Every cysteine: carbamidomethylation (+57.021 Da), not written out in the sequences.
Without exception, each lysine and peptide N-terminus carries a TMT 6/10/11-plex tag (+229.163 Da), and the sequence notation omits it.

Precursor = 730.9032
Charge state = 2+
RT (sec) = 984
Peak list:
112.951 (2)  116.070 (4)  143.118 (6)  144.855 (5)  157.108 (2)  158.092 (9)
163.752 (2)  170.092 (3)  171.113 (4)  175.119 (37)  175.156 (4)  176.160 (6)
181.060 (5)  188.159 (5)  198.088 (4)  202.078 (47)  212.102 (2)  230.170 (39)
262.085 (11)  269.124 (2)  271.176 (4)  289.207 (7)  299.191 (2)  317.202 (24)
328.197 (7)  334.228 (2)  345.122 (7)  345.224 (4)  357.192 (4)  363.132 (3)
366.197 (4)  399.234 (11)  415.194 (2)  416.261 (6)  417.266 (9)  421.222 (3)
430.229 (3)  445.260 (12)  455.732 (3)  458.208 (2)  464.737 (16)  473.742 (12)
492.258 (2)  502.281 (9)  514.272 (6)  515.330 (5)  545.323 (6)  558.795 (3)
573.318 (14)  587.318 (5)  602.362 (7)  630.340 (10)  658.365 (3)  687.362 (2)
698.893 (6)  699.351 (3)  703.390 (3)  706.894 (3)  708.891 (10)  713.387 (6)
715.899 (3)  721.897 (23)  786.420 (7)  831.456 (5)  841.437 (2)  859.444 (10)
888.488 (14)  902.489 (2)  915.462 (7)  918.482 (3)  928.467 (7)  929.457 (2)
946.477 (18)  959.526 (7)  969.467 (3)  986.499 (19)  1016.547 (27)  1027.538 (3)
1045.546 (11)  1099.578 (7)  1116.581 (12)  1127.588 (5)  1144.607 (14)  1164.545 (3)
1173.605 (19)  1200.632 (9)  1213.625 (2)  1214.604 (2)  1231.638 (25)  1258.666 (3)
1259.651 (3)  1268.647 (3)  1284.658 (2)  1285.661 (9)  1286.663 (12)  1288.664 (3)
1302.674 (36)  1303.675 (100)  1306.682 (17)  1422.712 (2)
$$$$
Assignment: SQGAGTQSVAGIR
Reliability: high
Other contenders: none close
Mods: only the fixed ones
Share of listed intensity explained: 45%
Bond coverage: 11 of 12
Observed mass: 1459.792 Da
Residues whose order the peaks leave open: T6-Q7
Marked peaks: 143.118 internal-VA-CO | 157.108 y1-H2O+ | 158.092 y1-NH3+ | 171.113 internal-VA | 175.119 y1+ | 230.170 intact tag | 271.176 y2-NH3+ | 289.207 a1+ | 317.202 b1+ | 328.197 y3-NH3+ | 345.224 y3+ | 399.234 y4-NH3+ | 416.261 y4+ | 417.266 a2+ | 445.260 b2+ | 502.281 b3+ | 515.330 y5+ | 545.323 a4+ | 573.318 b4+ | 602.362 y6+ | 630.340 b5+ | 721.897 precursor-H2O++ | 831.456 a7+ | 841.437 b7-H2O+ | 859.444 b7+ | 888.488 y9+ | 918.482 a8+ | 928.467 b8-H2O+ | 929.457 b8-NH3+ | 946.477 b8+ | 959.526 y10+ | 1016.547 y11+ | 1027.538 b9-H2O+ | 1045.546 b9+ | 1116.581 b10+ | 1127.588 y12-NH3+ | 1144.607 y12+ | 1173.605 b11+

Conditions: The sample originates from Chryseobacterium sp. P567. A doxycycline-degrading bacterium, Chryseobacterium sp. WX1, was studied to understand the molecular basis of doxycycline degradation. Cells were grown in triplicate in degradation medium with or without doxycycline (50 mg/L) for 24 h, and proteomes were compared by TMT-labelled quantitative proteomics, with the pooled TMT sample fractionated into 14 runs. Peptides were produced with trypsin as the protease. MS instrument: Orbitrap Exploris 480 | fragmentation: HCD.